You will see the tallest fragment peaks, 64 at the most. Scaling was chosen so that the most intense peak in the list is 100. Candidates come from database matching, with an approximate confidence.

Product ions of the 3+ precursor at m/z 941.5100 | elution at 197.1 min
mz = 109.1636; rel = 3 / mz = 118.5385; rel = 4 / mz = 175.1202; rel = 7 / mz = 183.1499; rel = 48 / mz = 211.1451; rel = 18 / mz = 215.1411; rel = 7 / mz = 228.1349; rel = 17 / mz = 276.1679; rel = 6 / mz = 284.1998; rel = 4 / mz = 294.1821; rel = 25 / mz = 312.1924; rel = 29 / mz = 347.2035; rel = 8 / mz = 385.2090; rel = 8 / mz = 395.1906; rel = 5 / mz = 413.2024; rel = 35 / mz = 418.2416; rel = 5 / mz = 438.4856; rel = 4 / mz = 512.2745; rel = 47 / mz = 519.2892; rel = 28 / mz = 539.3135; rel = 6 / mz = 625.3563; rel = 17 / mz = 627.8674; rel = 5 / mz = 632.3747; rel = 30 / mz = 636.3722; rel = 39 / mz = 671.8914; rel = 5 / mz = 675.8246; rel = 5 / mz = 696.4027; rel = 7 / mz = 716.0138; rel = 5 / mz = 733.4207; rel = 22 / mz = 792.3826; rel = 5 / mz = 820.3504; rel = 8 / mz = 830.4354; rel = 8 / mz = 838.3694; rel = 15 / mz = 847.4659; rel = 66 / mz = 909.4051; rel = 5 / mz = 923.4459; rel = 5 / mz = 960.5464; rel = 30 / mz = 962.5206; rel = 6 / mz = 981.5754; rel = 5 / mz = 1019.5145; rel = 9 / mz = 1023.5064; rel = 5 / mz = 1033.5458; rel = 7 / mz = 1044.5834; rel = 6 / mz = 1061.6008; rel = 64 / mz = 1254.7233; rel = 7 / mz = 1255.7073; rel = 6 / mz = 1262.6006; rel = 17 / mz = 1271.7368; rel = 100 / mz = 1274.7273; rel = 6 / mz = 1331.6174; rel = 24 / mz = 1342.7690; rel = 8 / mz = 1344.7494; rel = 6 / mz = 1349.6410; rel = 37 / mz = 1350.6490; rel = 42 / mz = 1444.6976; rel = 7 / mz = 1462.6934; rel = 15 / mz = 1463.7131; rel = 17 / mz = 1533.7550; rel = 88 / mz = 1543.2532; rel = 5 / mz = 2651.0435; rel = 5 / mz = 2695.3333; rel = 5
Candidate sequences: {"Q[Deamidated]STLVIAEHANDSLAPITLNTITAATR": "75%", "QSTLVIAEHANDSLAPITLNTITAATR isolated at M+1": "15%"}
Deamidation and a 13C precursor both add about 1 Da.
Source protein: Electron transfer flavoprotein subunit alpha, mitochondrial (ETFA, P13804) | Organism: Homo sapiens
Ions assigned under the best match: 1271.7368 (y12), 1533.7550 (b15-18), 847.4659 (y8), 1061.6008 (y10), 183.1499 (internal PI-28), 512.2745 (b5-18), 1350.6490 (b13-18 M+1), 636.3722 (y12^2), 1349.6410 (b13-18), 413.2024 (b4-18), 632.3747 (y6), 960.5464 (y9), 312.1924 (internal PIT), 519.2892 (y5), 294.1821 (internal PIT-18), 733.4207 (y7), 211.1451 (internal PI), 228.1349 (internal LN), 1463.7131 (b14-17), 625.3563 (b6-18), 1262.6006 (b12-18), 1342.7690 (y13), 347.2035 (y3), 830.4354 (y8-17), 175.1202 (y1), 696.4027 (b7-18), 215.1411 (internal TL), 1033.5458 (b10-18), 1254.7233 (y12-17), 1044.5834 (y10-17), 276.1679 (y2), 418.2416 (y4), 671.8914 (y13^2), 284.1998 (internal VIA)

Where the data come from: Sample origin: Homo sapiens. Sample conditions: material: cell line. The spectra were recorded with HCD fragmentation.